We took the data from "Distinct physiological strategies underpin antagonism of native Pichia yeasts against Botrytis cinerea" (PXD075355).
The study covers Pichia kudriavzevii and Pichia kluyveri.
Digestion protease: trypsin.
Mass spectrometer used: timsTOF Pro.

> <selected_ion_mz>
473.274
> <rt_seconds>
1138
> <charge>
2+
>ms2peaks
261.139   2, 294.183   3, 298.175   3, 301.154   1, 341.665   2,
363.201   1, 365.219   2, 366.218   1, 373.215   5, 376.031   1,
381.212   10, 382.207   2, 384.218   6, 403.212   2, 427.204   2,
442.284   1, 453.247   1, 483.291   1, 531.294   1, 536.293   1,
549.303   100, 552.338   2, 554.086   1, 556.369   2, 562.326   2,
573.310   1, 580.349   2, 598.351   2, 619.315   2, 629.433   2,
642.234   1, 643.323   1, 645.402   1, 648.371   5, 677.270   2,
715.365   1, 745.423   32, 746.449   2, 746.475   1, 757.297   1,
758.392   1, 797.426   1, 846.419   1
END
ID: SLPVPASKF (prob. 99%)
Modifications: none; Matched intensity: 76%; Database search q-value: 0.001; Source protein: Indolepyruvate decarboxylase 6 (DAPK24_022430, A0AAV5R3A1); Observed mass: 944.533 Da; Stretches of unproven order: S1-L2, P5-A6, K8-F9
Peak identities: 294.18 [y2], 298.18 [b3], 363.20 [y3-H2O], 365.22 [internal-PVPA], 373.22 [y7 2+], 381.21 [y3], 531.29 [y5-H2O], 549.30 [y5], 580.35 [internal-PVPASK], 648.37 [y6], 745.42 [y7]